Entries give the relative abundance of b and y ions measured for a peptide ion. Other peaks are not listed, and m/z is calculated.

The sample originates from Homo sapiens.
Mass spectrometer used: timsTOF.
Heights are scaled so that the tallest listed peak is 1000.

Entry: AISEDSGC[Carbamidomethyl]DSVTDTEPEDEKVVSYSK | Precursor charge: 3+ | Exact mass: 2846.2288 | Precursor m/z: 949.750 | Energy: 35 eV
m/z|Height|Annotation
484.240|419|y4
516.230|557|b5
603.262|605|b6
640.822|1000|y11++
660.284|460|b7
863.905|557|y15++
1094.484|669|y19++
1122.994|742|y20++
1166.510|436|y21++
1222.489|452|b12
1224.024|508|y22++
1280.637|605|y11
1288.545|444|y23++
1332.061|637|y24++
1510.727|266|y13

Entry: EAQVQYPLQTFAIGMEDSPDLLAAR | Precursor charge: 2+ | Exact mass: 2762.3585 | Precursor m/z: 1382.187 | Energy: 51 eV
m/z|Height|Annotation
428.214|1000|b4
719.336|775|b6
755.441|494|y7
842.473|573|y8
929.473|584|b8
1057.531|393|b9
1086.543|888|y10
1158.579|281|b10
1274.604|652|y12
1305.647|910|b11
1376.684|292|b12
1458.726|517|y14
1489.769|416|b13

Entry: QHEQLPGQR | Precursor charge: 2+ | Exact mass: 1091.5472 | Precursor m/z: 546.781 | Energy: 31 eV
m/z|Height|Annotation
266.125|227|b2
636.310|23|b5
790.384|27|b7
827.437|1000|y7
918.443|15|b8
964.496|17|y8